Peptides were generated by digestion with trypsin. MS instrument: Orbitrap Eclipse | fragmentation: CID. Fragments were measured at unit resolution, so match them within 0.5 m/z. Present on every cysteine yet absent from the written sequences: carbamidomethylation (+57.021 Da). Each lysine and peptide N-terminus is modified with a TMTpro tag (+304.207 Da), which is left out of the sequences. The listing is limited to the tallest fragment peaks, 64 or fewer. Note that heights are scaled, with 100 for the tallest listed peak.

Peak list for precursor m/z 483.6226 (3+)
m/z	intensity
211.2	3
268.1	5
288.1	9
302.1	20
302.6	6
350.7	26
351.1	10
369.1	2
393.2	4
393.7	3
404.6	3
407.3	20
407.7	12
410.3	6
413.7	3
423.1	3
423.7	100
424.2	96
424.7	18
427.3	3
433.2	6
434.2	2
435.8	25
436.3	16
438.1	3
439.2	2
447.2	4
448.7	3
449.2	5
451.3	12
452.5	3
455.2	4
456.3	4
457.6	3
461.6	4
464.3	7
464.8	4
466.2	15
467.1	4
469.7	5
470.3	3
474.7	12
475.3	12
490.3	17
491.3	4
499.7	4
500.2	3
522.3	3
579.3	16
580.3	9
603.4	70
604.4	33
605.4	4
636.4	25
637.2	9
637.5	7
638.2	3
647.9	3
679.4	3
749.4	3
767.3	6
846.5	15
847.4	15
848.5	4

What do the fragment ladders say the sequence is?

The neutral mass is 1447.846 Da for the 3+ precursor at m/z 483.6226.

Reading from the C-terminal end, the y series starts at water plus a proton (19.018):
y2 288.1: +269.1 = perhaps L/I + R (order unknown)
y3 451.3: +163.2 = Y
y4 522.3: +71.0 = A
y5 579.3: +57.0 = G
y6 636.4: +57.1 = G
y7 749.4: +113.0 = L/I
y8 846.5: +97.1 = P
Between the last y ion and the whole peptide (MH+): 602.4 = an unassigned stretch

b series (read from the N-terminus; start 1.007, a proton):
b2 490.3: +489.3 = perhaps A + N, or G + Q, after taking off the terminal +304.21 (order unknown)
b3 603.4: +113.1 = L/I

Sequence with mass gaps: <489.3>LPLGGAY<269.1>. L = Leu or Ile.

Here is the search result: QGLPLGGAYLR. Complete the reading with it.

The gap of 489.3 is [+304.2071]-QG, calculated 489.287.
The gap of 269.1 is LR, calculated 269.185.
The peptide's calculated mass is 1447.847 Da.

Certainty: confident, 99%
Fragment annotation: 288.1 -> y2; 451.3 -> y3; 522.3 -> y4; 579.3 -> y5; 636.4 -> y6; 749.4 -> y7; 846.5 -> y8; 423.7 -> y8 2+; 490.3 -> b2; 603.4 -> b3; 350.7 -> b4 2+; 407.3 -> b5 2+; 435.8 -> b6 2+; 464.3 -> b7 2+; 452.5 -> y3 iso1; 491.3 -> b2 iso1; 604.4 -> b3 iso1